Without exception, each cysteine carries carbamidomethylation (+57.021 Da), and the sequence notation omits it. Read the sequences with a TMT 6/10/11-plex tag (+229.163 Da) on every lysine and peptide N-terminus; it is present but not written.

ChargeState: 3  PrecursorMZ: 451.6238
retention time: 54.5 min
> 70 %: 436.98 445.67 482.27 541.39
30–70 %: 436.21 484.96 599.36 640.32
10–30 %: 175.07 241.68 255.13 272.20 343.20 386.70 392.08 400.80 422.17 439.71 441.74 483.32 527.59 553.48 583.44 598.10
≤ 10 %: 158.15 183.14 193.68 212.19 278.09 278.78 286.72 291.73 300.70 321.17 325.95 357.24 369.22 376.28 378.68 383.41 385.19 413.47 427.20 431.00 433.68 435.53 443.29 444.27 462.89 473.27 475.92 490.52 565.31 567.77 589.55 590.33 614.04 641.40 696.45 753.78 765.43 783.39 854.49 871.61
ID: RLTISAPLPR - 99%
Chemical formula: C58[13C]4H110N17[15N]O15; Backbone bonds with an ion: 8 of 9; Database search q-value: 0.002; Source protein: Dynamin-3 (Dnm3, Q8BZ98); Position in protein: 773-782; Taxon: Mus musculus
Marked peaks:
175.07	y1
255.13	y2-17
272.20	y2
300.70	b3^2
385.19	y3
400.80	b5^2
436.21	b6^2
445.67	precursor-18^3
482.27	y4
483.32	y4 isotope
484.96	b7^2
541.39	b8^2
553.48	y5
583.44	b3-17
640.32	y6
641.40	y6 isotope
696.45	b4-17
854.49	y8
871.61	b6

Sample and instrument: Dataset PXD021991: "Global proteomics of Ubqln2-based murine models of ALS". Species in the dataset: Homo sapiens and Mus musculus. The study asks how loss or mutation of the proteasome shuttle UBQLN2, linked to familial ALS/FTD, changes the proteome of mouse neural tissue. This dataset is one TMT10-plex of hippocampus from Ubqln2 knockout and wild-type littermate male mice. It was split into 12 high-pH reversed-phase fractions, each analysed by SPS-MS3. Sample conditions: material: hippocampus; tmt channels: Ubqln2 knockout and wild type littermates mixed; method: TMT10-plex SPS-MS3, Orbitrap Fusion; fraction: 1. The proteins had been digested by trypsin. Note that fragmentation was by CID. MS2 resolution: low (0.5 m/z tolerance).